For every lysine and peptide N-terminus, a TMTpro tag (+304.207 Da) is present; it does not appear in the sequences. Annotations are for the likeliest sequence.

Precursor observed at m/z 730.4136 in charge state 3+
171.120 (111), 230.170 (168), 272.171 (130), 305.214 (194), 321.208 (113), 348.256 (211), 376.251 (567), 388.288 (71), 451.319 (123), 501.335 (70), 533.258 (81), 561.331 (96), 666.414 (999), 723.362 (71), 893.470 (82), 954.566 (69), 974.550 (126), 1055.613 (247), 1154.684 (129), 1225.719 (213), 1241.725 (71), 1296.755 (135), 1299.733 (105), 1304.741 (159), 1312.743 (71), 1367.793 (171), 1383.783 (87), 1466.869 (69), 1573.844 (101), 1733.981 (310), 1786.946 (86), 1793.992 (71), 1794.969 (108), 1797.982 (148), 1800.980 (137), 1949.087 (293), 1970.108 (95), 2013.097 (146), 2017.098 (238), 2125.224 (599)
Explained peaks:
272.171	y2+
954.566	y5+
1055.613	y6+
1154.684	y7+
1225.719	y8+
1296.755	y9+
1367.793	y10+
1466.869	y11+
376.251	b1+
723.362	b4+
893.470	b6+
348.256	a1+
305.214	whole tag
ID: AP[Oxidation]SM[Oxidation]VAAAVTYSKPR - moderate
Precursor neutral mass: 2188.219 Da

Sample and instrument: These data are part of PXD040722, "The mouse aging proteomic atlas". The sample comes from Mus musculus. Recorded for this sample: strain: C57BL/6J; genotype: wild type; mixed in run: ages 6, 15, 24 and 30 months. enzyme=trypsin. Instrument of acquisition: Orbitrap Fusion Lumos.